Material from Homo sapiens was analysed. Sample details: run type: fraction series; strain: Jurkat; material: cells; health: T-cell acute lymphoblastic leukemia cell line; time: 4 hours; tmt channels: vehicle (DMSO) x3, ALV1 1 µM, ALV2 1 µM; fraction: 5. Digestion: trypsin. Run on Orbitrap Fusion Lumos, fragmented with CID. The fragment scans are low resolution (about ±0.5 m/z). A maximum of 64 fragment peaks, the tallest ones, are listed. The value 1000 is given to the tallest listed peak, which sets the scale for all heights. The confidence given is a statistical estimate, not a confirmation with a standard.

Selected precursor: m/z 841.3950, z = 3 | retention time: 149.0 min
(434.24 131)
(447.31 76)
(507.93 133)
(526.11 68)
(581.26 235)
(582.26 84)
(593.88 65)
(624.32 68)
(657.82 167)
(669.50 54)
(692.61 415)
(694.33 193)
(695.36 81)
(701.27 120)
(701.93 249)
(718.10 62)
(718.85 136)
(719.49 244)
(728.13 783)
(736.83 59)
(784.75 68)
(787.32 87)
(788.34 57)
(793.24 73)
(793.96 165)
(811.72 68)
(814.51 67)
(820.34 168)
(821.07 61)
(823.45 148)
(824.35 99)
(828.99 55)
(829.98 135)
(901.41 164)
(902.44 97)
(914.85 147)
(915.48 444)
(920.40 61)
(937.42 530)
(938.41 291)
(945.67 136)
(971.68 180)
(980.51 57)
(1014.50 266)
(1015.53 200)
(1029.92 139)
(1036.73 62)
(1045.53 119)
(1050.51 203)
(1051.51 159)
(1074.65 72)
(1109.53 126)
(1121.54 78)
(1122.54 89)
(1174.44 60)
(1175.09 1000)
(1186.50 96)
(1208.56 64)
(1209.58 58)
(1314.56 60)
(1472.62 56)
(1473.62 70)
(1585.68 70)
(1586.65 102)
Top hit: (tmt)-YC(cam)AYNIGDQSAINELM(ox)QMR
Match probability: 70%
Also possible: (tmt)-YC(cam)AYNIGDQSAINELMQM(ox)R (30%)
The peaks do not settle the modification site.
Peak identities for the leading candidate:
434.24 y3
581.26 y4
694.33 y5
823.45 y6
937.42 y7
1050.51 y8
1121.54 y9
1208.56 y10
624.32 b3
787.32 b4
901.41 b5
1014.50 b6
507.93 b6^2
1186.50 b8
1314.56 b9
657.82 b9^2
701.27 b10^2
1472.62 b11
736.83 b11^2
1585.68 b12
914.85 b14^2
971.68 b15^2
1174.44 b18^2
920.40 y7-NH3
692.61 b10-H2O^2
728.13 b11-H2O^2
582.26 y4 M+1
695.36 y5 M+1
788.34 b4 M+1
824.35 y6 M+1
902.44 b5 M+1
938.41 y7 M+1
1015.53 b6 M+1
1051.51 y8 M+1
1209.58 y10 M+1